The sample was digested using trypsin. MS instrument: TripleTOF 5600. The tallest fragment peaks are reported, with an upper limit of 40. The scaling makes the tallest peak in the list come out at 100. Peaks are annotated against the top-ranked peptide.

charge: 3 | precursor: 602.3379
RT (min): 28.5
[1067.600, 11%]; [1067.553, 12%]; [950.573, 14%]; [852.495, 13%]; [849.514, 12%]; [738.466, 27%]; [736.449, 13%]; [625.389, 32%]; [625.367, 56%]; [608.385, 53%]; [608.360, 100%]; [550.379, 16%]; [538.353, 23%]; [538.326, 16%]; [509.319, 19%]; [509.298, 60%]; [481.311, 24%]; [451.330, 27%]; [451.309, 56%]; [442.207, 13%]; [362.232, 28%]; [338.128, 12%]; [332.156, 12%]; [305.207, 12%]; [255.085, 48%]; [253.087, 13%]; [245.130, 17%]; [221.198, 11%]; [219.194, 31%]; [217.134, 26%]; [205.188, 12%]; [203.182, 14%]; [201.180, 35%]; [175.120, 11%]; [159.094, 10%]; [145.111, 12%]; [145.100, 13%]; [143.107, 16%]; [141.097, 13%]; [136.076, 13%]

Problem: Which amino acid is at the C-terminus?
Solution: K = lysine.

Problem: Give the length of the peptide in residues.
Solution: Its length is 11 residues.

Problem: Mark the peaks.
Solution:
| m/z | ion |
|---|---|
| 451.309 | y1 +K[+304.2054] |
| 538.353 | y2 +S |
| 625.389 | y3 +S |
| 738.466 | y4 +I |
| 362.232 | b1 +[+304.2054]-G |
| 509.298 | b2 +F |
| 608.360 | b3 +V |
| 852.495 | b5 +PF |
| 1067.600 | b7 +SQ |
| 849.514 | y5-NH3 |
| 481.311 | a2 |
| 217.134 | internal PF-CO |
| 245.130 | internal PF |
| 332.156 | internal PFS |
| 305.207 | intact tag |

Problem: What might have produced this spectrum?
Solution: [+304.2054]-GFVPFSQISSK[+304.2054] (high)

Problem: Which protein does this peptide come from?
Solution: Small ribosomal subunit protein bS1c (Ahy_B04g070038, A0A444ZEA1), residues 233 to 243.